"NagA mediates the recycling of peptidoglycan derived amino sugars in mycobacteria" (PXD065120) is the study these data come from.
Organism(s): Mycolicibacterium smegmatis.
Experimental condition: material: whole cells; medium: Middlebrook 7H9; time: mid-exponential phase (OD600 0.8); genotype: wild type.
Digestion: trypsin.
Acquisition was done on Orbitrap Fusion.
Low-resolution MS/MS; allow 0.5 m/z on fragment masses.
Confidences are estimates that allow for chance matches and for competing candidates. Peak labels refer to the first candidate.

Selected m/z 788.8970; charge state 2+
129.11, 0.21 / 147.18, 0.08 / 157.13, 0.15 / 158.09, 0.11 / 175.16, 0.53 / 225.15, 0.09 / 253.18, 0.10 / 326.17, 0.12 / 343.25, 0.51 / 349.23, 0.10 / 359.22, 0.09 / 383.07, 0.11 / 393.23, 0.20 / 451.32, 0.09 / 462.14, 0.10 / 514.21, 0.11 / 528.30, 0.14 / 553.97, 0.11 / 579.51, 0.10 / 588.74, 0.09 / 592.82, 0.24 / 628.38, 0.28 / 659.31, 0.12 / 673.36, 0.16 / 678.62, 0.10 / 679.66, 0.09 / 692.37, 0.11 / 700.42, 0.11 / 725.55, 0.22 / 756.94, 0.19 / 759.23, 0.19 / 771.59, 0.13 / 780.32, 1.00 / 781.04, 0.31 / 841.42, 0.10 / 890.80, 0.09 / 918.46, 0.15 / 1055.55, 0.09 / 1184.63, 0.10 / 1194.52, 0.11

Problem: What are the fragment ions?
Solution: 175.16 y1 +R, 393.23 y3 +AF, 659.31 y5 +HE, 1194.52 y9, 918.46 b7, 1055.55 b8 +H, 1184.63 b9 +E, 592.82 b9++, 628.38 b10++ +A, 157.13 y1-H2O, 253.18 b2-NH3, 528.30 b4-H2O, 129.11 a1, 780.32 precursor-H2O++

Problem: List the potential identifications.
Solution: RLIYNEEHEAFR - 99%

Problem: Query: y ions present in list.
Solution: y1, y3, y5 and y9.